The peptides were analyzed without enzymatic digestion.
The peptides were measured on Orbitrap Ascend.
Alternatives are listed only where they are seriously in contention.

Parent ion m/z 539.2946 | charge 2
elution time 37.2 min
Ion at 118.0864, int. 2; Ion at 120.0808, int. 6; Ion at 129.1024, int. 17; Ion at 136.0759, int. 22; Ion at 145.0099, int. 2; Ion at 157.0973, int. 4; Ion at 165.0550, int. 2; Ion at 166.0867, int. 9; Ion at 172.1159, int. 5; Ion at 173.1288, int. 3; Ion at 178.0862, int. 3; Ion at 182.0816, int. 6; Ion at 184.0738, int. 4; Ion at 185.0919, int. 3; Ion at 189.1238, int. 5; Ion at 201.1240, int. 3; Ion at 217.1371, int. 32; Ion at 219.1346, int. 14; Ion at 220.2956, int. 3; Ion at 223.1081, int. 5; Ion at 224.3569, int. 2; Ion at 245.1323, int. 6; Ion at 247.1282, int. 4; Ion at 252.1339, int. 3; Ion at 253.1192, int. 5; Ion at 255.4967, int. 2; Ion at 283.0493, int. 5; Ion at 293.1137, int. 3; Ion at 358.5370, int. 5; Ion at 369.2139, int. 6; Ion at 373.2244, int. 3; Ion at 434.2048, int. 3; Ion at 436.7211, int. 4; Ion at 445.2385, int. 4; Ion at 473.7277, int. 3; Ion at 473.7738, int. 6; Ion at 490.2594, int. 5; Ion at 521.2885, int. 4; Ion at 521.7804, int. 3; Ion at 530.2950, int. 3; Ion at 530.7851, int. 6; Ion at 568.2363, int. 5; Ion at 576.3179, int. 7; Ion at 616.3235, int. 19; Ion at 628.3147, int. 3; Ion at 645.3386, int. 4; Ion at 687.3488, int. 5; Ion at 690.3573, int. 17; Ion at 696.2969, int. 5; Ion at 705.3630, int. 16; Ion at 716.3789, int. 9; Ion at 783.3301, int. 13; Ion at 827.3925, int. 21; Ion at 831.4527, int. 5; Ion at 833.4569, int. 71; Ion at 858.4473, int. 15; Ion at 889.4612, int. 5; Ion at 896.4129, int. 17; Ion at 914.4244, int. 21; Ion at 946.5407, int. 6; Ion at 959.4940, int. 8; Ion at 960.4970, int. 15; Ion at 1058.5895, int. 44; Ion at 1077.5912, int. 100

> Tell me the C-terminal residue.
Valine (V)

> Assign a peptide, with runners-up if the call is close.
1) MLKEKMQAV	0.99

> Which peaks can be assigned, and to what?
| m/z | ion |
|---|---|
| 118.0864 | y1+ |
| 189.1238 | y2+ |
| 217.1371 | a2+ |
| 245.1323 | b2+ |
| 373.2244 | b3+ |
| 436.7211 | b7-NH3++ |
| 445.2385 | b7++ |
| 473.7738 | y8++ |
| 530.7851 | parent-NH3++ |
| 576.3179 | y5+ |
| 687.3488 | y6-H2O+ |
| 705.3630 | y6+ |
| 833.4569 | y7+ |
| 889.4612 | b7+ |
| 946.5407 | y8+ |
| 960.4970 | b8+ |

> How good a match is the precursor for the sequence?
m/z (calc) = 539.2934; error = +2.2 ppm.